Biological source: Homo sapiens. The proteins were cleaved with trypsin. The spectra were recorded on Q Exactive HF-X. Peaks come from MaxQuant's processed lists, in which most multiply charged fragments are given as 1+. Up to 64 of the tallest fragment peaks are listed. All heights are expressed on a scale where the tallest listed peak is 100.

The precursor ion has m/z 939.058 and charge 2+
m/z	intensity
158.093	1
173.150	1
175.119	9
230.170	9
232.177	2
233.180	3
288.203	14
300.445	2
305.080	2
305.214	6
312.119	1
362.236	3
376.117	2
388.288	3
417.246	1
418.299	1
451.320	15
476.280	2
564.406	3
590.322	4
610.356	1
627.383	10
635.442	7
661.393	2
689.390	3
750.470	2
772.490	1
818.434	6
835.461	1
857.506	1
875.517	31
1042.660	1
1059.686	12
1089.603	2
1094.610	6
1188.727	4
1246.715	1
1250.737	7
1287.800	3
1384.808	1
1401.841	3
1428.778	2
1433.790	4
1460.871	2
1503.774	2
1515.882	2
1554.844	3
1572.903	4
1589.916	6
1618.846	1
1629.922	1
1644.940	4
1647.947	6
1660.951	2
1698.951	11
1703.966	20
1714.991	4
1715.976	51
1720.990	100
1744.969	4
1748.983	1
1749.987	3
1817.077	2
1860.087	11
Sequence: (tmtpro)-GNNVEK(tmtpro)PLELR (0.99)
Modified residues: a TMTpro tag on the N-terminus and a TMTpro tag on K6
Intensity explained: 25%
Bond coverage: 9 of 10
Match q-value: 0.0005
Protein match: Desmoglein-2 (DSG2, Q14126)
Protein positions: 136-146
Neutral mass: 1876.101 Da
Ion assignments: 288.20 -> y2; 1059.69 -> y6; 627.38 -> y5; 175.12 -> y1; 1250.74 -> b6; 305.21 -> whole tag; 818.43 -> b5; 1589.92 -> b9; 1188.73 -> y7; 1572.90 -> b9-NH3; 590.32 -> b3; 1287.80 -> y8; 362.24 -> b1; 689.39 -> b4; 1401.84 -> y9; 1515.88 -> y10; 476.28 -> b2; 1460.87 -> b8; 661.39 -> a4; 1042.66 -> y6-NH3; 772.49 -> int EK(tmtpro)PL; 1384.81 -> y9-NH3; 610.36 -> y5-NH3; 417.25 -> y3; 158.09 -> y1-NH3